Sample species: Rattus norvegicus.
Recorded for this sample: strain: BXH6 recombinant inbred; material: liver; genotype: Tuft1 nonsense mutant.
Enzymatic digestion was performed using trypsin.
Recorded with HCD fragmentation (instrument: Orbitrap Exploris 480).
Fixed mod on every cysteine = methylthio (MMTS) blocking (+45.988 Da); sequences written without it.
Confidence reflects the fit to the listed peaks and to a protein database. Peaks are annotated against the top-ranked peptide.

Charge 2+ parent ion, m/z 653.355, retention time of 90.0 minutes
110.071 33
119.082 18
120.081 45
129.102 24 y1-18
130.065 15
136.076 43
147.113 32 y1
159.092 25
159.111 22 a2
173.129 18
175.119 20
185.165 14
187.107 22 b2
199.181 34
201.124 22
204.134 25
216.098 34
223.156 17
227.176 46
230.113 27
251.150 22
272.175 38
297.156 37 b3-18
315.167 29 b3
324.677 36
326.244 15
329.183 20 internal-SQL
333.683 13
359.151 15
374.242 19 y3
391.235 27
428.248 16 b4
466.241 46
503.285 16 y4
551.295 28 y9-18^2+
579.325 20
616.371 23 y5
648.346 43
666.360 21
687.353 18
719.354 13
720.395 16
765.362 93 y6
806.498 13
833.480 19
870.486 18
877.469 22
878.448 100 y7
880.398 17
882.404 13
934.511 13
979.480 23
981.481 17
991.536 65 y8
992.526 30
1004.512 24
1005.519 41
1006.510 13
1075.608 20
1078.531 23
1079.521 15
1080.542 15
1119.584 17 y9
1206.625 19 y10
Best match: VSQLLCLENIK [highly likely, 90%]
Mods: only the fixed ones
Elemental formula: C56H100N14O17S2
Intensity explained: 34%
Neutral mass: 1304.695 Da